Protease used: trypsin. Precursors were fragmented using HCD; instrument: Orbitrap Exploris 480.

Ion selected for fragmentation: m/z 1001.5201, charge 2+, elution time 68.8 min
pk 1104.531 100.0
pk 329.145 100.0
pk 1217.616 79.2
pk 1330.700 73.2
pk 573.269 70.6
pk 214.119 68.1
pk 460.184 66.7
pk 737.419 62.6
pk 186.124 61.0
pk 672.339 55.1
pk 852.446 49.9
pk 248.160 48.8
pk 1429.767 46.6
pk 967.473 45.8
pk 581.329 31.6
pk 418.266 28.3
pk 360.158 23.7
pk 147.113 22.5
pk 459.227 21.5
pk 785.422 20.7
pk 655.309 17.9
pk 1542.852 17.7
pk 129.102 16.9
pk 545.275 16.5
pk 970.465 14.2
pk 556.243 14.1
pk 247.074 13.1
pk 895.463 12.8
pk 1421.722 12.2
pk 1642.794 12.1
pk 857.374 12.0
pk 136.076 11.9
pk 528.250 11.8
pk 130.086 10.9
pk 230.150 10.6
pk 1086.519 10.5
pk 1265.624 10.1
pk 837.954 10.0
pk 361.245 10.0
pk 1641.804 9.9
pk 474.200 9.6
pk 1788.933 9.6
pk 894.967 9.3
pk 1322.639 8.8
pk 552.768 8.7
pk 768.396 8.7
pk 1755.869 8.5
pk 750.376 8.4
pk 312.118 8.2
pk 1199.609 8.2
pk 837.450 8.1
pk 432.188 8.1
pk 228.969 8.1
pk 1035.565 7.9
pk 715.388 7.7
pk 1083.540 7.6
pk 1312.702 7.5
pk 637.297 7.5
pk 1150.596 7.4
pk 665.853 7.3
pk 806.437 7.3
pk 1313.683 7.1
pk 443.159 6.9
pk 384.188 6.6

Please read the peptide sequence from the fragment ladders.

The 2+ precursor at m/z 1001.5201 corresponds to a neutral mass of 2001.026 Da.

The y series is read from the C-terminus and starts from water plus a proton (19.018):
y1 147.113: +128.095 = K
y2 248.160: +101.047 = T
y3 361.245: +113.085 = L/I
y4 418.266: +57.021 = G
y5 581.329: +163.063 = Y
y? 737.419: +156.090 = a gap that fits R, or G + V (order open)
y? 852.446: +115.027 = possibly D
y? 967.473: +115.027 = D
y? 1104.531: +137.058 = H
y? 1217.616: +113.085 = L/I
y? 1330.700: +113.084 = L/I
y? 1429.767: +99.067 = V
y? 1542.852: +113.085 = L/I
y? 1788.933: +246.081 = a gap that fits D + M (order open)
From: last y ion; to: whole peptide (MH+); difference: 213.10 = a gap that fits N + V (order open)

b ladder, starting at 1.007 for a proton, read from the N-terminus:
b2 214.119: +213.112 = a gap that fits G + R, or N + V (order open)
b3 329.145: +115.026 = D
b4 460.184: +131.039 = M
b5 573.269: +113.085 = L/I
b6 672.339: +99.070 = V
b7 785.422: +113.083 = L/I
b9 1035.565: +250.143 = a gap that fits H + L/I (order open)
b10 1150.596: +115.031 = D
b11 1265.624: +115.028 = possibly D
b12 1322.639: +57.015 = G
b13 1421.722: +99.083 = V
b15 1641.804: +220.082 = a gap that fits G + Y (order open)
Step from the last b ion to MH+ less water: 342.22 = a gap, not read here

What the steps support is (213.112 Da)DMLVLLHD(115.028 Da)GVYGLTK; they leave the rest open. Mass does not tell L from I, so L stands for either.

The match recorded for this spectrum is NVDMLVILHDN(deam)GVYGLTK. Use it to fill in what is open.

The gap of 213.112 is NV, calculated 213.111.
The gap of 115.028 is N(deam), calculated 115.027.
Whole peptide: calculated 2001.024 Da, measured 2001.026.

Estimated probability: 99%
Assigned peaks:
* 129.102 = y1-H2O
* 130.086 = y1-NH3
* 136.076 = imm(Y)
* 147.113 = y1
* 186.124 = a2
* 214.119 = b2
* 230.150 = y2-H2O
* 247.074 = internal-DM
* 248.160 = y2
* 312.118 = b3-NH3
* 329.145 = b3
* 360.158 = internal-DML
* 361.245 = y3
* 418.266 = y4
* 432.188 = a4
* 443.159 = b4-NH3
* 459.227 = internal-VDML
* 460.184 = b4
* 545.275 = a5
* 552.768 = y10++
* 556.243 = b5-NH3
* 573.269 = b5
* 581.329 = y5
* 655.309 = b6-NH3
* 665.853 = y12++
* 672.339 = b6
* 715.388 = y13++
* 737.419 = y7
* 768.396 = b7-NH3
* 785.422 = b7
* 837.450 = y15++
* 837.954 = y15++ iso1
* 852.446 = y8
* 894.967 = y16++
* 895.463 = y16++ iso1
* 967.473 = y9
* 1035.565 = b9
* 1086.519 = y10-H2O
* 1104.531 = y10
* 1150.596 = b10
* 1199.609 = y11-H2O
* 1217.616 = y11
* 1265.624 = b11
* 1313.683 = y12-NH3
* 1322.639 = b12
* 1330.700 = y12
* 1421.722 = b13
* 1429.767 = y13
* 1542.852 = y14
* 1641.804 = b15
* 1642.794 = b15 iso1
* 1788.933 = y16